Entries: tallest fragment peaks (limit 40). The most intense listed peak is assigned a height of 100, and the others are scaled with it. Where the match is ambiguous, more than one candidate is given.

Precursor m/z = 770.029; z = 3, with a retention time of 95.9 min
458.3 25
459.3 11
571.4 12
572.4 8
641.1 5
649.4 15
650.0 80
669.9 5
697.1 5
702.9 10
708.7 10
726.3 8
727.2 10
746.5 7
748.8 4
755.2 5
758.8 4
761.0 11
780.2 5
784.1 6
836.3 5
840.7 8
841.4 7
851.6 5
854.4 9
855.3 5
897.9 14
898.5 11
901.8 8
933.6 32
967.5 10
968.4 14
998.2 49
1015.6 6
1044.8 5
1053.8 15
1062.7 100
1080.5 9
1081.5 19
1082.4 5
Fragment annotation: [(854.4, "y6"), (967.5, "y7 +I"), (669.9, "y10 2+ +ENK"), (784.1, "y12 2+ +DL"), (897.9, "y14 2+ +NN"), (933.6, "y15 2+ +A"), (998.2, "y16 2+ +E"), (1062.7, "y17 2+ +E"), (708.7, "y17 3+"), (746.5, "y18 3+ +L"), (836.3, "y6-H2O"), (1081.5, "b18 2+ or b10-H2O"), (855.3, "y6 isotope")]
First choice: ALEEANNDLENKIQDWYDK
Confidence: high
Intensity explained: 47% | Source protein: Keratin, type I cytoskeletal 9 (KRT9, P35527)

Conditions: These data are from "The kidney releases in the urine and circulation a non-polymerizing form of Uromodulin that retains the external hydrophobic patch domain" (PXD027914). The sample analysed here came from Homo sapiens. Sample conditions: method: Orbitrap Fusion Lumos, trypsin digest, CID. Enzyme used for proteolysis: trypsin. MS/MS fragmentation: CID. The fragment scans are low resolution (about ±0.5 m/z).